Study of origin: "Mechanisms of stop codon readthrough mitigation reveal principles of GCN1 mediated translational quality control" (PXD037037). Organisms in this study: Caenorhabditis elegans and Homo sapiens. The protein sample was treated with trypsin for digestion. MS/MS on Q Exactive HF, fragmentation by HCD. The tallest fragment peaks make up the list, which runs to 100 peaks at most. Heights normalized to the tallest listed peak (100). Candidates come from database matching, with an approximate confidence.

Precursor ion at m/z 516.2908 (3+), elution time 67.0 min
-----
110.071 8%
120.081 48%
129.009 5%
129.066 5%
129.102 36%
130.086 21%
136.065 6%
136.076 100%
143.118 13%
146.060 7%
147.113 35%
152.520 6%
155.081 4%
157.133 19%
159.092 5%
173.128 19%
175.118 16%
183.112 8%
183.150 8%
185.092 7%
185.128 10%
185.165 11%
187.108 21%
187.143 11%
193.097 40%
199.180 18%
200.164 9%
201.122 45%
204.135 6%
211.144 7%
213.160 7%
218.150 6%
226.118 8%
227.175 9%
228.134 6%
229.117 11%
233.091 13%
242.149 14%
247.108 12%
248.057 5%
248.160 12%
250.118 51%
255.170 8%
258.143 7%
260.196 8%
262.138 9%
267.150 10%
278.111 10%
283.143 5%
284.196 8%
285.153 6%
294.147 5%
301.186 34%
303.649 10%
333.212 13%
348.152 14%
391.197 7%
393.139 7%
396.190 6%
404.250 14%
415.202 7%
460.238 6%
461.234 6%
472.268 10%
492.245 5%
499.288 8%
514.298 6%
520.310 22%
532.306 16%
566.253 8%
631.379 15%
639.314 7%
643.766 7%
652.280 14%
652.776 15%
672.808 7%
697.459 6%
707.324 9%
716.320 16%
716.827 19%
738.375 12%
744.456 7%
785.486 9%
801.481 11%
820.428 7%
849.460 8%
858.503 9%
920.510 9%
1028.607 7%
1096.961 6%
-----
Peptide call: NYIQGINLVQAK(+58.01)K
P(correct): 75%
Observed mass: 1545.851 Da
Annotated peaks: 147.11 (y1); 333.21 (y2); 404.25 (y3); 532.31 (y4); 631.38 (y5); 744.46 (y6); 858.50 (y7); 1028.61 (y9); 278.11 (b2); 391.20 (b3); 129.10 (y1-H2O); 130.09 (y1-NH3); 514.30 (y4-H2O); 258.14 (y4-NH3²⁺); 250.12 (a2); 285.15 (internal-GIN); 136.08 (Imm-Y)